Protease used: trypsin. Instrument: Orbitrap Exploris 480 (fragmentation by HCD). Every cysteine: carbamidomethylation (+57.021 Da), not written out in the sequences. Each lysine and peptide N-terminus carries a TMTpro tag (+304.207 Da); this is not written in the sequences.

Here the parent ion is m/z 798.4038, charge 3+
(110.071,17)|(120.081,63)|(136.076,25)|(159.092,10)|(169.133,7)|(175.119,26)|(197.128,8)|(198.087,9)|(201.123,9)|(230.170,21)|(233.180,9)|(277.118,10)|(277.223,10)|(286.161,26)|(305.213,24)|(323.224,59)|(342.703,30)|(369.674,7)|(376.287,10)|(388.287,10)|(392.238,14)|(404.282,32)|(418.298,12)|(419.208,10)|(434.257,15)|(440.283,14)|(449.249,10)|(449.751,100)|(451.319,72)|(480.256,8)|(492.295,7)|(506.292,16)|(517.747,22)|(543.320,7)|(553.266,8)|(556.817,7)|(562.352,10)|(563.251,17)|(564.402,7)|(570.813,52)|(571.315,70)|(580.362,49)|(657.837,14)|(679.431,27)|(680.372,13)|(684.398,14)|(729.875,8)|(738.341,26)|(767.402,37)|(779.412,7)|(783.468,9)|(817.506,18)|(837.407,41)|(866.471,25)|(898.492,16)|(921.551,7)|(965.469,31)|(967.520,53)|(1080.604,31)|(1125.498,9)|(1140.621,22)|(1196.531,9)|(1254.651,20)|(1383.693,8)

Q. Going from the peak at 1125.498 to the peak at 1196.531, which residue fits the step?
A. It works out to 71.033, which fits alanine (A) (residue mass 71.037).

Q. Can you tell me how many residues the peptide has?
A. A total of 15 residues.

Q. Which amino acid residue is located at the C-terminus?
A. Residue: lysine (K).

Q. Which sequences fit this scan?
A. TCDGVQCAFEELVEK
Estimated confidence: near certain, 99%

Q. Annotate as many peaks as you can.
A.
y1+: 451.32
y2+: 580.36
y3+: 679.43
y5+: 921.55
b4+: 738.34
b5+: 837.41
b6+: 965.47
b7+: 1125.50
b8+: 1196.53
y2-H2O+: 562.35
imm. F: 120.08
intact tag: 305.21

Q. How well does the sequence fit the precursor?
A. The calculated m/z comes out at 798.4039, for an error of -0.2 ppm.

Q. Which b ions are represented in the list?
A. b4, b5, b6, b7 and b8.

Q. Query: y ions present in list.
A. y1, y2, y3 and y5.